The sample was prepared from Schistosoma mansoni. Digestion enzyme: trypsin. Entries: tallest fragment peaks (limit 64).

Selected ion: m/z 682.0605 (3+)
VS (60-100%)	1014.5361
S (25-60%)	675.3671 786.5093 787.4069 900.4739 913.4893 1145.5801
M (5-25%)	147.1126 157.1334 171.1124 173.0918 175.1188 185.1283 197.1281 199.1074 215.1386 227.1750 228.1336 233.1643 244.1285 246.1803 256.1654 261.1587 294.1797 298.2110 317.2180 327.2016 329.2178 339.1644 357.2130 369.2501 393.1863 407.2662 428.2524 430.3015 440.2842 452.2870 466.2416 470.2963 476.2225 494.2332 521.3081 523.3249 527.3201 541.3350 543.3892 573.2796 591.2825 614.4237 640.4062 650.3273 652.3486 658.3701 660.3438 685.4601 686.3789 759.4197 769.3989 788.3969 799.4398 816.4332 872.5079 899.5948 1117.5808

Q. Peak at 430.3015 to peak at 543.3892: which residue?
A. Here the gap is 113.0877, a match for leucine or isoleucine (L/I) with its residue mass of 113.0841.

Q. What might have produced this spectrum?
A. TPASHPPVINMITAAILAVK
Match confidence: almost certain

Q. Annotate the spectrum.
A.
147.1126 y1
246.1803 y2
317.2180 y3
430.3015 y4
543.3892 y5
614.4237 y6
685.4601 y7
786.5093 y8
899.5948 y9
199.1074 b2
494.2332 b5
591.2825 b6
787.4069 b8
1014.5361 b10
1145.5801 b11
339.1644 b4-H2O
476.2225 b5-H2O
573.2796 b6-H2O
769.3989 b8-H2O
171.1124 a2
466.2416 a5
1117.5808 a11
157.1334 int. AI-CO
173.0918 int. TA
185.1283 int. AI
197.1281 int. PV
215.1386 int. IT
227.1750 int. IL
228.1336 int. IN
244.1285 int. TAA
256.1654 int. AAI
294.1797 int. PPV
298.2110 int. AIL
327.2016 int. VIN
357.2130 int. ITAA
369.2501 int. AAIL
393.1863 int. PASH
407.2662 int. PPVI
521.3081 int. PPVIN
652.3486 int. PPVINM

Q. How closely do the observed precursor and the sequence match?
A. The calculated value is m/z 682.0590, and the resulting error is +2.2 ppm.

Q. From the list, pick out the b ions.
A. b2, b5, b6, b8, b10 and b11.